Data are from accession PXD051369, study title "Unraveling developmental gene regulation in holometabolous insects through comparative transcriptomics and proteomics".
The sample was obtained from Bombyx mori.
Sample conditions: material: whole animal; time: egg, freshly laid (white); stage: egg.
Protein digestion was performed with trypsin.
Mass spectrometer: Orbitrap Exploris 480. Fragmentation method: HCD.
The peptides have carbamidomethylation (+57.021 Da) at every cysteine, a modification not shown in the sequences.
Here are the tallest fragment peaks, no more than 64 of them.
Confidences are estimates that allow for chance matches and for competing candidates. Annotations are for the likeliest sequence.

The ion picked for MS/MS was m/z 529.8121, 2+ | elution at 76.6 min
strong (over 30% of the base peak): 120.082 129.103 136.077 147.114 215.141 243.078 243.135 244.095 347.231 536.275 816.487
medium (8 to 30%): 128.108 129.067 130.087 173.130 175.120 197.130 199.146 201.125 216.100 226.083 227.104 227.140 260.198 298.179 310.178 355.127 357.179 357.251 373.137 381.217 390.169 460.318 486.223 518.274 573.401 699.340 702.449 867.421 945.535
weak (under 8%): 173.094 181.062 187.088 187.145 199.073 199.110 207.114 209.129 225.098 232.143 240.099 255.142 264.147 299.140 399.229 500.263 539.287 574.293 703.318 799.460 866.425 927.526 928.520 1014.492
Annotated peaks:
147.114	y1
260.198	y2
347.231	y3
460.318	y4
573.401	y5
702.449	y6
816.487	y7
945.535	y8
243.135	b2
357.179	b3
486.223	b4
129.103	y1-H2O
130.087	y1-NH3
799.460	y7-NH3
927.526	y8-H2O
215.141	a2
355.127	ENE-H2O internal
373.137	ENE internal
Rank 1: LENEIISLK
Match probability: 0.99
Elemental formula: C47H83N11O16
Mass error: +7.3 ppm
Matched intensity: 40%
Bonds covered: 8 of 8
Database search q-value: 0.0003
Precursor neutral mass: 1057.610 Da
Order not shown by the fragments: none